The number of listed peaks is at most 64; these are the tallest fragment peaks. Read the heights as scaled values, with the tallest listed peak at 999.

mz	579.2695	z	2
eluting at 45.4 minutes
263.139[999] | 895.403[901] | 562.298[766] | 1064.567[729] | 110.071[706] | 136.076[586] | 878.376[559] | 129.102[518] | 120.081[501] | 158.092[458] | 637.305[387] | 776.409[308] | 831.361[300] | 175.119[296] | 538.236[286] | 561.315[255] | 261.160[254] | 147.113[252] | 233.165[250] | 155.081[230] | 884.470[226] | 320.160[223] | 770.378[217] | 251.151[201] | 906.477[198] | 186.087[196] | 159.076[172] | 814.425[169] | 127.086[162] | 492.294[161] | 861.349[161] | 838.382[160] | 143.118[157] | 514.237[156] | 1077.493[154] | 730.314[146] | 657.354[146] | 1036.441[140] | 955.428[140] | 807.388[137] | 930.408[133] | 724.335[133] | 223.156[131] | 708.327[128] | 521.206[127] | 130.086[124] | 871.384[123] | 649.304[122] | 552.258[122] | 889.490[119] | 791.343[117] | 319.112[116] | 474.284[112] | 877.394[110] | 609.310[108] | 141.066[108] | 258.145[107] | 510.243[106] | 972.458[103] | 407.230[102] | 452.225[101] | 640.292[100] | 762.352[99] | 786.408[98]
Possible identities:
1. NANTHVSNGPF: 99%
Calculated mass: 1156.5261 Da
Cleavages seen: 6 of 10
Observed mass: 1156.524 Da
Specificity: one end was not made by the enzyme
Order not fixed by the main ion series: N1-A2, N3-H5, P10-F11
Peaks accounted for:
263.139[999] "y2" | 895.403[901] "b9" | 562.298[766] "?" | 1064.567[729] "?" | 110.071[706] "H immonium" | 136.076[586] "?" | 878.376[559] "b9-NH3" | 129.102[518] "?" | 120.081[501] "F immonium" | 158.092[458] "a2" | 637.305[387] "b6" | 776.409[308] "?" | 831.361[300] "?" | 175.119[296] "?" | 538.236[286] "b5" | 561.315[255] "?" | 261.160[254] "?" | 147.113[252] "?" | 233.165[250] "?" | 155.081[230] "?" | 884.470[226] "?" | 320.160[223] "y3" | 770.378[217] "?" | 251.151[201] "?" | 906.477[198] "?" | 186.087[196] "b2" | 159.076[172] "?" | 814.425[169] "?" | 127.086[162] "?" | 492.294[161] "?" | 861.349[161] "?" | 838.382[160] "b8" | 143.118[157] "?" | 514.237[156] "?" | 1077.493[154] "?" | 730.314[146] "?" | 657.354[146] "?" | 1036.441[140] "?" | 955.428[140] "y9-NH3" | 807.388[137] "?" | 930.408[133] "?" | 724.335[133] "b7" | 223.156[131] "?" | 708.327[128] "?" | 521.206[127] "b5-NH3" | 130.086[124] "?" | 871.384[123] "?" | 649.304[122] "?" | 552.258[122] "?" | 889.490[119] "?" | 791.343[117] "?" | 319.112[116] "?" | 474.284[112] "?" | 877.394[110] "b9-H2O" | 609.310[108] "a6" | 141.066[108] "?" | 258.145[107] "?" | 510.243[106] "a5" | 972.458[103] "y9" | 407.230[102] "?" | 452.225[101] "internal NTHV" | 640.292[100] "?" | 762.352[99] "?" | 786.408[98] "?"

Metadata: Proteolysis: trypsin. MS used: Orbitrap Exploris 480.